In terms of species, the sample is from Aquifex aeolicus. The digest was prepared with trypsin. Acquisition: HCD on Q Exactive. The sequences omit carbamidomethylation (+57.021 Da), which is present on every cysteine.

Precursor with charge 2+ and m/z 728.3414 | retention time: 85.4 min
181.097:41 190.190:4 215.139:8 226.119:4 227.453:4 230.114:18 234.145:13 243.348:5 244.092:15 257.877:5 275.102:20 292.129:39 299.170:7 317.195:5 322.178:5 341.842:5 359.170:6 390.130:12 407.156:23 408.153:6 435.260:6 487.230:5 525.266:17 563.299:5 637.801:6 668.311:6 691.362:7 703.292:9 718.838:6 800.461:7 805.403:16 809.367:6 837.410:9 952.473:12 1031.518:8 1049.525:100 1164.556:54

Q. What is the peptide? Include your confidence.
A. YQDPFNQTDISK, probability 0.99

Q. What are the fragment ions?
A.
mz,ion
230.114,int(QT)
234.145,y2
244.092,int(QD)
275.102,b2-NH3
292.129,b2
359.170,int(PFN)
390.130,b3-NH3
407.156,b3
487.230,int(PFNQ)
525.266,y9²⁺
563.299,y5
637.801,y11-H2O²⁺
691.362,y6
805.403,y7
952.473,y8
1031.518,y9-H2O
1049.525,y9
1164.556,y10

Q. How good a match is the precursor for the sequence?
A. m/z calculated: 728.3412. Resulting error: +0.3 ppm.

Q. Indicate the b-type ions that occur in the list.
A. b2 and b3.

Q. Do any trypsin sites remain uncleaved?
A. There are none.

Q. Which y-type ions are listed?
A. y2, y5, y6, y7, y8, y9 and y10.